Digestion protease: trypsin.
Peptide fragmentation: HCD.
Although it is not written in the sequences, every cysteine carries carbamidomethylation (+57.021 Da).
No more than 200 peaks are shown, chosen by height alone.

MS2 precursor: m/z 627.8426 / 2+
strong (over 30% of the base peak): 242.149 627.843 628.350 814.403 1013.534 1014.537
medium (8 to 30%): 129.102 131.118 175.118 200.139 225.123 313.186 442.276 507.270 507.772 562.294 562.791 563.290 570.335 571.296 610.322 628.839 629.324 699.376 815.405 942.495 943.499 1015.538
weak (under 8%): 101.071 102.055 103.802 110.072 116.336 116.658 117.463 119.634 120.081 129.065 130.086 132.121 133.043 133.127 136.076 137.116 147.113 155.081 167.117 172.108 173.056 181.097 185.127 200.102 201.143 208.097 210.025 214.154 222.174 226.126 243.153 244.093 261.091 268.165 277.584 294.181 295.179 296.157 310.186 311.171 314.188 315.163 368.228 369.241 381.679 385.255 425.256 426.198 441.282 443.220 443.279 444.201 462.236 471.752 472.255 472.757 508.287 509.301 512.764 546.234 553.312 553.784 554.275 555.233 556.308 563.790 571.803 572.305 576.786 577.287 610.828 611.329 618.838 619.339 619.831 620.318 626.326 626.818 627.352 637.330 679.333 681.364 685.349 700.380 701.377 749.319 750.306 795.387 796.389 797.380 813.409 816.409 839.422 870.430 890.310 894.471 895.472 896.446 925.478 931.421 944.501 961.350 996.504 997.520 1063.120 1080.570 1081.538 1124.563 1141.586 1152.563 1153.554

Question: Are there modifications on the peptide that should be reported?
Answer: No, none to report.

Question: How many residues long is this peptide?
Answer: Its length is 11 residues.

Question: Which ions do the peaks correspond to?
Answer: imm. Q = 101.071, imm. E = 102.055, int(GP) = 155.081, int(QA-CO) = 172.108, y1 = 175.118, int(QA) = 200.102, int(AK) = 200.139, int(AK) 13C = 201.143, a2 = 214.154, b2-NH3 = 225.123, b2-NH3 13C = 226.126, b2 = 242.149, b2 13C = 243.153, int(GPI) = 268.165, b3-NH3 = 296.157, b3 = 313.186, b3 13C = 314.188, int(AKD) = 315.163, y3-NH3 = 368.228, y3 = 385.255, b4 = 441.282, y4 = 442.276, y4 13C = 443.279, y8^2 = 471.752, y8^2 13C = 472.255, y8^2 13C2 = 472.757, y9^2 = 507.270, y9^2 13C = 507.772, y5-NH3 = 553.312, b5 = 556.308, y10-H2O^2 = 562.294, y10-NH3^2 = 562.791, y10-NH3^2 13C = 563.290, y10-NH3^2 13C2 = 563.790, y5 = 570.335, y10^2 = 571.296, precursor-H2O^2 = 618.838, precursor^2 = 627.843, precursor^2 13C = 628.350, y6-H2O = 681.364, b6 = 685.349, y6 = 699.376, y6 13C = 700.380, y6 13C2 = 701.377, y7-NH3 = 797.380, b7 = 813.409, y7 = 814.403, y7 13C = 815.405, y7 13C2 = 816.409, b8 = 870.430, y8-NH3 = 925.478, y8 = 942.495, y8 13C = 943.499, y8 13C2 = 944.501, y9-NH3 = 996.504, y9 = 1013.534, y9 13C = 1014.537, y9 13C2 = 1015.538, b10 = 1080.570, y10-NH3 = 1124.563, y10 = 1141.586

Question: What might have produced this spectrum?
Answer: LQAKDEQGPIR
Confidence: 99%

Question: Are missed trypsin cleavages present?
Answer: 1 altogether: after K4.

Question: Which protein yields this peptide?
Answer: N-terminal kinase-like protein (SCYL1, Q96KG9), residues 435 to 445.

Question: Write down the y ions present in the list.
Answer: y1, y3, y4, y5, y6, y7, y8, y9 and y10.